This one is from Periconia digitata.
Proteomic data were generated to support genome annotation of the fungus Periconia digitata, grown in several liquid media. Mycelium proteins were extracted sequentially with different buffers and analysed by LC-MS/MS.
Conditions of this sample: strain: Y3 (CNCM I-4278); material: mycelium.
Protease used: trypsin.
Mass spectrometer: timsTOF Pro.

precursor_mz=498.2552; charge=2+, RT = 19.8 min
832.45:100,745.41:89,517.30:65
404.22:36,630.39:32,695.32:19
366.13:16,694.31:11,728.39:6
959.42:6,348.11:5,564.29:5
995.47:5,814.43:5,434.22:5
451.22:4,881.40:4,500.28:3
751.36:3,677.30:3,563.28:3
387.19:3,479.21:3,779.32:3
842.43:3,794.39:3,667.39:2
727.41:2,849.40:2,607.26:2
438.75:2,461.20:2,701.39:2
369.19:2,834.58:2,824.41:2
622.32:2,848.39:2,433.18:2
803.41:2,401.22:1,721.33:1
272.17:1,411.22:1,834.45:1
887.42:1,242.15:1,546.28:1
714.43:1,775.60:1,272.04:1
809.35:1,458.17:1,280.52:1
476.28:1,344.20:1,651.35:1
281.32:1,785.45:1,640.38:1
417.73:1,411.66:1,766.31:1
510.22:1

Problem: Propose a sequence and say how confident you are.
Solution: {"YSDLLGATR": "99%"}

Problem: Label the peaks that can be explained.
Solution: 242.15 -> internal-LGA, 348.11 -> b3-H2O, 366.13 -> b3, 387.19 -> y4-NH3, 404.22 -> y4, 451.22 -> a4, 461.20 -> b4-H2O, 479.21 -> b4, 500.28 -> y5-NH3, 517.30 -> y5, 630.39 -> y6, 727.41 -> y7-H2O, 728.39 -> y7-NH3, 745.41 -> y7, 814.43 -> y8-H2O, 832.45 -> y8

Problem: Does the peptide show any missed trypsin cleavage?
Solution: Zero missed sites.

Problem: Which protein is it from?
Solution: Clathrin heavy chain (PDIGIT_LOCUS14676, A0A9W4XRF2), residues 698 to 706.

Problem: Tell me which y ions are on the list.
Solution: y4, y5, y6, y7 and y8.